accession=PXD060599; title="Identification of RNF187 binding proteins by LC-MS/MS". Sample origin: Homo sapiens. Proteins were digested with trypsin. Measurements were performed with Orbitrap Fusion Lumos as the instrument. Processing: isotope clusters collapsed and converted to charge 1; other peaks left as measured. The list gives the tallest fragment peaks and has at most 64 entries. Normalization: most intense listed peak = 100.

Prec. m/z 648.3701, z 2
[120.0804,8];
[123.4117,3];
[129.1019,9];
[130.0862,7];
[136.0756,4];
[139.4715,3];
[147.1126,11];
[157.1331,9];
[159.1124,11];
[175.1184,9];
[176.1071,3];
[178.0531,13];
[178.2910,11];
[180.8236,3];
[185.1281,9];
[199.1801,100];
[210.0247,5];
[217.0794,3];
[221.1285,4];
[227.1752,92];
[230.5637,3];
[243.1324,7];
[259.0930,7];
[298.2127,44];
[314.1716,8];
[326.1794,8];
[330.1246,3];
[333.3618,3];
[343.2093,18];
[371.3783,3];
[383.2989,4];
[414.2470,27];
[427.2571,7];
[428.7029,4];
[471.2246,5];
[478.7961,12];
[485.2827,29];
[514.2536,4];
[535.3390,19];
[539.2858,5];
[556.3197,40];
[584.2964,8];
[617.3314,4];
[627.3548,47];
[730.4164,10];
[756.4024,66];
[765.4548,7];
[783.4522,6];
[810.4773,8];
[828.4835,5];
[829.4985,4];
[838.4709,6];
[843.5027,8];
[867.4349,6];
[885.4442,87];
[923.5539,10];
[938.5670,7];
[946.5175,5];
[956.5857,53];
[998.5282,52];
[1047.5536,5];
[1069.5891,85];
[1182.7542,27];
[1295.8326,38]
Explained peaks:
m/z 175.1184: y1 +R
m/z 343.2093: y3 +PA
m/z 414.2470: y4 +A
m/z 485.2827: y5 +A
m/z 556.3197: y6 +A
m/z 627.3548: y7 +A
m/z 756.4024: y8 +E
m/z 885.4442: y9 +E
m/z 998.5282: y10 +L
m/z 227.1752: b2 +LL
m/z 298.2127: b3 +A
m/z 326.1794: y3-17
m/z 867.4349: y9-18
m/z 199.1801: a2
m/z 157.1331: internal-LA-28
m/z 185.1281: internal-LA
m/z 243.1324: internal-LE
m/z 259.0930: internal-EE
m/z 314.1716: internal-ALE
m/z 427.2571: internal-LALE
Assignment: LLALEEAAAAPAR 99%
PTMs: none; Theoretical neutral mass: 1294.7245 Da; Backbone bonds with an ion: 10 of 12; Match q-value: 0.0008; Source protein: E3 ubiquitin-protein ligase RNF187 (RNF187, Q5TA31); Location: 72-84; Neutral mass: 1294.726 Da; Order not shown by the fragments: P11-A12